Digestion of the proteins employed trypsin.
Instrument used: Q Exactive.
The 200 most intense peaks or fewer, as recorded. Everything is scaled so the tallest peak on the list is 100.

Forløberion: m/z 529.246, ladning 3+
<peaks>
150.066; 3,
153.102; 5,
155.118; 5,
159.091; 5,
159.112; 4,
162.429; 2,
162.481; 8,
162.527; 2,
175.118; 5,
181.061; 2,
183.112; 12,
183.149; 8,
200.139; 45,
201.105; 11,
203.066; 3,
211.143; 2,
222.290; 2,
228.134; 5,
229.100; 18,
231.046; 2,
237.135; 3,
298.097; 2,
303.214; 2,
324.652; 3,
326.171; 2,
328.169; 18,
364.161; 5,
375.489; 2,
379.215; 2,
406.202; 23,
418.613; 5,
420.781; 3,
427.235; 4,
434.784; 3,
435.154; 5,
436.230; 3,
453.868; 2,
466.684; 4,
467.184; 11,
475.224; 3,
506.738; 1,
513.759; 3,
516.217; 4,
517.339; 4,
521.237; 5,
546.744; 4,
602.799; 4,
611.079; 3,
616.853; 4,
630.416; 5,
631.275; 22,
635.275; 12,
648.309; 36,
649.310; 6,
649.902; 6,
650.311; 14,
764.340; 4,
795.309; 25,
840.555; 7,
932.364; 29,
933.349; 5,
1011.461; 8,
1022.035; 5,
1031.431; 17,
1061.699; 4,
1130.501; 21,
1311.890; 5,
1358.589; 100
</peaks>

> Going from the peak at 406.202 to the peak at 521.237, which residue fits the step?
Peak-to-peak difference 115.035; matches asparagine (N) with deamidation, residue mass 115.027.

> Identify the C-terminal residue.
It is arginine (R).

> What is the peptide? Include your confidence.
NIPMVVHC(cam)NN(deam)GSSR, probability 98%

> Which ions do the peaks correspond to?
175.118 → y(1)
183.149 → int IP-CO
200.139 → a(2)
201.105 → int PM-CO
211.143 → int IP
228.134 → b(2)
229.100 → int PM
237.135 → int VH
298.097 → int HC(cam)
328.169 → int PMV
406.202 → y(4)
427.235 → int PMVV
466.684 → y(8)^2+
516.217 → y(9)^2+
521.237 → y(5)
631.275 → y(11)^2+
635.275 → y(6)
795.309 → y(7)
932.364 → y(8)
1031.431 → y(9)
1130.501 → y(10)
1358.589 → y(12)

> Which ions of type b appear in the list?
b2.

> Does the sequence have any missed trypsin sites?
No missed sites.

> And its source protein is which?
Receptor-type tyrosine-protein phosphatase C (LOC113039994, A0A6P6J1Q1, Carassius auratus), residues 1332 to 1345.

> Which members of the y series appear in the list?
y1, y4, y5, y6, y7, y8, y9, y10, y11 and y12.